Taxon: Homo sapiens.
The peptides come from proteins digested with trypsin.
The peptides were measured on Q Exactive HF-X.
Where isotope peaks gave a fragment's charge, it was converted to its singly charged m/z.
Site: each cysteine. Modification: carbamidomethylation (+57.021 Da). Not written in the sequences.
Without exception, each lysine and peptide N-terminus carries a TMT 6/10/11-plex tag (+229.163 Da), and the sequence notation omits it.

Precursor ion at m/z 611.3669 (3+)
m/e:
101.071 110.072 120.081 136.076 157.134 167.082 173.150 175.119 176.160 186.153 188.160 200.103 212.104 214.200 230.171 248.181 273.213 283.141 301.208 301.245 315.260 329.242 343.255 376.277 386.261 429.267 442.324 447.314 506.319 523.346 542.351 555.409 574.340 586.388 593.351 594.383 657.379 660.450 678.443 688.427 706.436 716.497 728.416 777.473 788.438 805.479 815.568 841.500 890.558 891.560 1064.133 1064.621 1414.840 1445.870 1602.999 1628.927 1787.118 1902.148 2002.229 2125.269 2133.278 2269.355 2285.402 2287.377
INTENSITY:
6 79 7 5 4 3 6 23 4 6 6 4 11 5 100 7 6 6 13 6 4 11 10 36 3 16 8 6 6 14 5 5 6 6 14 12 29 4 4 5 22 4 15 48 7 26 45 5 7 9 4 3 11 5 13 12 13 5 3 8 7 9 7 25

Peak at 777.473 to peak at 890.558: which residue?
Between the peaks lies a gap of 113.085, matching leucine or isoleucine (L/I), for which the residue mass is 113.084.

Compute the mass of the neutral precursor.
1831.079 Da, found by subtracting 1.00728 from the m/z and multiplying the difference by 3.

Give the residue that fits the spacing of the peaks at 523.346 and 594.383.
The separation is 71.037, consistent with alanine (A) at residue mass 71.037.

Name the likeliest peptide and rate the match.
LYSLALHPNAFK
Certainty: 99%
Next best: none in contention

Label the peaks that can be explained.
110.072 (imm(H)), 120.081 (imm(F)), 136.076 (imm(Y)), 230.171 (whole tag), 283.141 (PNA internal), 315.260 (a1), 343.255 (b1), 376.277 (y1), 506.319 (b2), 523.346 (y2), 593.351 (b3), 594.383 (y3), 678.443 (a4), 688.427 (b4-H2O), 706.436 (b4), 777.473 (b5), 805.479 (y5), 890.558 (b6)

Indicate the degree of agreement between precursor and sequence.
The calculated m/z is 611.3660, so the error is +1.5 ppm.